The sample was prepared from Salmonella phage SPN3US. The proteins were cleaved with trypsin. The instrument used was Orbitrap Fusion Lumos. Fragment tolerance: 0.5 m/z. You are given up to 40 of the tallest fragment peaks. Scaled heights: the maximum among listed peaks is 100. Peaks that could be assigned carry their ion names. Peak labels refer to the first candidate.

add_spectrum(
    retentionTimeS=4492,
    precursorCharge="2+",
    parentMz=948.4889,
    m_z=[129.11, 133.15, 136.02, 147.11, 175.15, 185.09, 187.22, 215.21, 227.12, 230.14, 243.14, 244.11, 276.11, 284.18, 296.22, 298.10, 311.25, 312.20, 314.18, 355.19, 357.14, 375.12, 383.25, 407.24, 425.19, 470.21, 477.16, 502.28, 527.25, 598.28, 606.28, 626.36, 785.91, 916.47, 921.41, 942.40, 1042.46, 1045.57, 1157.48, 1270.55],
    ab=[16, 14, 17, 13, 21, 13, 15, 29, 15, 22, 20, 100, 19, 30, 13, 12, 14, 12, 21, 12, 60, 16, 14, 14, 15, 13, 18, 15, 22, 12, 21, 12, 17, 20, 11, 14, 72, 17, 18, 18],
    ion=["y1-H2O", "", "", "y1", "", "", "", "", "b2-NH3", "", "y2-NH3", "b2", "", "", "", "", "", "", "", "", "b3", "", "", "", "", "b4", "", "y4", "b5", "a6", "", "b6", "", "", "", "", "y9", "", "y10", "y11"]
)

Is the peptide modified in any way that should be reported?
No, there is none to report.

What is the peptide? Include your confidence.
DQLLGVIDPDQAENQIK
Chance of being right: 0.99

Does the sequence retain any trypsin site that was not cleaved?
None were missed.

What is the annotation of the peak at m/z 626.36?
m/z 626.36: b6, the first 6 residues (DQLLGV), charge 1+.